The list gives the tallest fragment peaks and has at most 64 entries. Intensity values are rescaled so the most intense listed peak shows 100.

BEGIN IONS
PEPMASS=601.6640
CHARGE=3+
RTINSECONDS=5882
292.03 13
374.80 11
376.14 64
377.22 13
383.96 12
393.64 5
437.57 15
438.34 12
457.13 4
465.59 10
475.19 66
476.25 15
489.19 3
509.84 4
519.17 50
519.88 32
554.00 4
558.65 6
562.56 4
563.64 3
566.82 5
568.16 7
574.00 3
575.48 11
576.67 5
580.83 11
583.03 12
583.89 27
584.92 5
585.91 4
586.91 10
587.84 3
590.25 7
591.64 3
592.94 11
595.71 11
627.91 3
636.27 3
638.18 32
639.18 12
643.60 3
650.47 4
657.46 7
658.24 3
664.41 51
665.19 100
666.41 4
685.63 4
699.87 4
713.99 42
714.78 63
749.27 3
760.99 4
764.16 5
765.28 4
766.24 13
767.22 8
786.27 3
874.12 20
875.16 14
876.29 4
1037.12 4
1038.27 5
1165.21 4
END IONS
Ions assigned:
376.14	y1
475.19	y2
638.18	y3
766.24	y4
465.59	y5(2+)
586.91	y7(2+)
437.57	b6(2+)
519.17	b7(2+)
583.03	b8(2+)
665.19	b9(2+)
714.78	b10(2+)
457.13	y2-H2O
749.27	y4-NH3
595.71	precursor-H2O(3+)
377.22	y1 iso1
476.25	y2 iso1
639.18	y3 iso1
767.22	y4 iso1
Peptide call: (+229.16)-SSPEMLYQYVK(+229.16) (prob. 99%)
Modifications: a TMT 6/10/11-plex tag on the N-terminus and a TMT 6/10/11-plex tag on K11
Precursor mass error: +0.6 ppm
From protein: RNA polymerase II-associated protein 3 (Rpap3, Q9D706)
Position in protein: 556-566
Neutral mass: 1801.970 Da

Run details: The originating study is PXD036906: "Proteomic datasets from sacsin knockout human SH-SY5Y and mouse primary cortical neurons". organism=Mus musculus. The peptides come from proteins digested with trypsin. Peptides were fragmented with CID. Fragment masses are of low resolution, good to about 0.5 m/z.